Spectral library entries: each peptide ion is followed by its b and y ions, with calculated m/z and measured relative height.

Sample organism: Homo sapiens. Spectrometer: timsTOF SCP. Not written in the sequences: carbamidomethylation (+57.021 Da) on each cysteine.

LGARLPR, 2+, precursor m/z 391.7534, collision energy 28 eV
385.256 ... 100 y_3
511.335 ... 83 b_5
398.251 ... 74 b_4
242.150 ... 48 b_3
612.394 ... 46 y_5
669.415 ... 46 y_6
541.357 ... 36 y_4
608.388 ... 32 b_6
272.172 ... 29 y_2

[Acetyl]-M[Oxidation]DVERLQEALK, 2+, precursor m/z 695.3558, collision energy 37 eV
305.080 ... 100 b_2
1130.515 ... 81 b_9
260.197 ... 68 y_2
689.292 ... 63 b_5
331.234 ... 61 y_3
930.435 ... 61 b_7
986.563 ... 56 y_8
588.335 ... 56 y_5
460.277 ... 46 y_4
802.376 ... 43 b_6
1085.631 ... 42 y_9
701.419 ... 40 y_6
1243.599 ... 34 b_10
1059.478 ... 32 b_8
404.149 ... 27 b_3

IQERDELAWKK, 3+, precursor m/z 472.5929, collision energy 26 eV
651.844 ... 100 y_10^2
275.208 ... 58 y_2
884.447 ... 40 b_7
321.664 ... 34 b_5^2
587.814 ... 26 y_9^2
323.208 ... 26 y_5^2
478.246 ... 25 b_8^2
523.293 ... 22 y_8^2
642.321 ... 22 b_5
532.324 ... 21 y_4
955.484 ... 16 b_8
645.408 ... 15 y_5
461.287 ... 14 y_3
771.363 ... 13 b_6

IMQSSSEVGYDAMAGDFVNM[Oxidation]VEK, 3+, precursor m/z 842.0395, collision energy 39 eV
375.224 ... 100 y_3
882.439 ... 68 y_7
1197.509 ... 68 b_11
522.259 ... 67 y_4
735.371 ... 65 y_6
862.398 ... 58 b_8
563.266 ... 57 y_10^2
636.302 ... 57 y_5
997.466 ... 51 y_8
628.786 ... 50 y_11^2
1082.482 ... 48 b_10
1054.487 ... 48 y_9
634.286 ... 45 b_6
763.329 ... 44 b_7
919.419 ... 39 b_9
1268.546 ... 37 b_12
1125.525 ... 27 y_10
1442.629 ... 26 y_13

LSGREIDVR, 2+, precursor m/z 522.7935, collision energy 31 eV
274.187 ... 100 y_2
631.341 ... 33 y_5
389.214 ... 12 y_3
656.373 ... 11 b_6
414.246 ... 8 b_4
543.289 ... 6 b_5
502.298 ... 6 y_4
771.400 ... 5 b_7